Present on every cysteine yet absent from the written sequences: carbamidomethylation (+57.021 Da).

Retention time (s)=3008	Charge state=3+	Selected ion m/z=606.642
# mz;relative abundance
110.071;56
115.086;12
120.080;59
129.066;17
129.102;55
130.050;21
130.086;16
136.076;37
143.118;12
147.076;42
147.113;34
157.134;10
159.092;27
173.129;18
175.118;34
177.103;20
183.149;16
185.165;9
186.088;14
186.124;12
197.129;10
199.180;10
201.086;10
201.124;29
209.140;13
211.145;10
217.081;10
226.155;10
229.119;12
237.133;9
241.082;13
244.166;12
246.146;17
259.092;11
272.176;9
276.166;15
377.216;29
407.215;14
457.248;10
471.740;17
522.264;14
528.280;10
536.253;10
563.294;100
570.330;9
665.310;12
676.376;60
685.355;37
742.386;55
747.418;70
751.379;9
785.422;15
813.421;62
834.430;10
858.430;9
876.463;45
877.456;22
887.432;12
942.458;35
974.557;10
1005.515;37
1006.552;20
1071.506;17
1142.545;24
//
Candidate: ARAASLDGAEEALWTTR
Probability correct: 99%
Lower-ranked matches: none in contention
Chemical formula: C77H124N24O27
Intensity explained: 58%
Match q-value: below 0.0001
Assigned peaks:
internal GA: 129.07
Imm-W: 159.09
internal SL-CO: 173.13
y1: 175.12
b4-NH3²⁺: 177.10
internal AE: 201.09
internal SL: 201.12
internal LD: 229.12
internal EE-H2O: 241.08
internal EE: 259.09
y2: 276.17
y3: 377.22
b9²⁺: 407.22
b5: 457.25
b10²⁺: 471.74
b11²⁺: 536.25
y4: 563.29
b6: 570.33
y5: 676.38
b7: 685.36
b8: 742.39
y6: 747.42
y14-H2O²⁺: 751.38
a9: 785.42
b9: 813.42
y7-H2O: 858.43
y7: 876.46
b10: 942.46
y8: 1005.52
b11: 1071.51
b12: 1142.55

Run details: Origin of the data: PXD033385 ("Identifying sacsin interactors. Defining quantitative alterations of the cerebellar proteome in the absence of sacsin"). The study covers Homo sapiens and Mus musculus. Cleavage enzyme: trypsin. Fragmentation technique: HCD.